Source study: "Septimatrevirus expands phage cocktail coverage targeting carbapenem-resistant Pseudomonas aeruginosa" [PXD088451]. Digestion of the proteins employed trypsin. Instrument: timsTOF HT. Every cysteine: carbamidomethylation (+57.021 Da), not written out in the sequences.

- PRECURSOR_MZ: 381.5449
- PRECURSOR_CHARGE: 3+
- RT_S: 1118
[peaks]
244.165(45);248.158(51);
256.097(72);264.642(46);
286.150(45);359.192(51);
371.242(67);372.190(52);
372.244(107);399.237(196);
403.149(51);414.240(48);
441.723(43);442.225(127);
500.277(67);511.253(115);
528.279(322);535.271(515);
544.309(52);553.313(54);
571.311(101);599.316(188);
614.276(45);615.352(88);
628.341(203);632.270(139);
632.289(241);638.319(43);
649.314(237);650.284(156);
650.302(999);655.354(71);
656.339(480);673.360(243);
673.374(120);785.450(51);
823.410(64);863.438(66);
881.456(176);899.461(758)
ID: REIEAGKDPK (99%)
Modifications: none; Precursor mass error: +3.3 ppm; Backbone bonds with an ion: 7 of 9; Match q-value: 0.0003; Protein: Virion protein (A0A6M4B7U4); Protein positions: 18-27; Precursor neutral mass: 1141.613 Da
Peak annotations: y2 (244.165), y3 (359.192), y5 (544.309), y6 (615.352), b2 (286.150), b3 (399.237), b4 (528.279), b4++ (264.642), b5 (599.316), b6 (656.339), b8 (899.461), b4-NH3 (511.253), b6-H2O (638.319), b8-H2O (881.456), b8-NH3++ (441.723), a3 (371.242), a6 (628.341), int. AGKD (372.190)